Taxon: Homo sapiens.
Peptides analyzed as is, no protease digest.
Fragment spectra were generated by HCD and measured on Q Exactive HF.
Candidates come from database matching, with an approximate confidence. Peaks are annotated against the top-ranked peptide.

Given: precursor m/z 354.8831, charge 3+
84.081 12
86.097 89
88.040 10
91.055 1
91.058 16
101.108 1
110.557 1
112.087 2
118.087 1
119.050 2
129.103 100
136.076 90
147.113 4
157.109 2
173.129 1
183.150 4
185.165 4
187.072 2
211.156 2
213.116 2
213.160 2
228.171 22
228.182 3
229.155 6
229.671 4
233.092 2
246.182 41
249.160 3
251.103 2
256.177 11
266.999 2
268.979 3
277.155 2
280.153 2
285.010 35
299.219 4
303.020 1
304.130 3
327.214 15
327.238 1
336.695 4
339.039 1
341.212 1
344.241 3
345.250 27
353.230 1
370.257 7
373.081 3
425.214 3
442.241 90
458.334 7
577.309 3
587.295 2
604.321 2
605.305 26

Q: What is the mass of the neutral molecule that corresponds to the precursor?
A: Take the m/z, subtract 1.00728, multiply what remains by 3, and you get 1061.627 Da.

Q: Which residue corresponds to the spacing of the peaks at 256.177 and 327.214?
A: A residue mass of 71.037, that of alanine (A), matches the observed gap of 71.037.

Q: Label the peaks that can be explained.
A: 118.087: y1; 246.182: y2; 345.250: y3; 173.129: y3²⁺; 458.334: y4; 229.671: y4²⁺; 256.177: b2; 327.214: b3; 442.241: b4; 605.305: b5; 228.171: y2-H2O; 229.155: y2-NH3; 327.238: y3-H2O; 425.214: b4-NH3; 587.295: b5-H2O; 228.182: a2; 299.219: a3; 577.309: a5; 185.165: internal-IV-CO; 187.072: internal-AD; 213.160: internal-IV; 249.160: internal-YI-CO; 277.155: internal-YI; 84.081: immonium K-NH3; 86.097: immonium L/I; 88.040: immonium D; 101.108: immonium K; 112.087: immonium R-NH3; 136.076: immonium Y

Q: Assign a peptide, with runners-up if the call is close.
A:
#1 RVADYIVKV (confidence 0.99)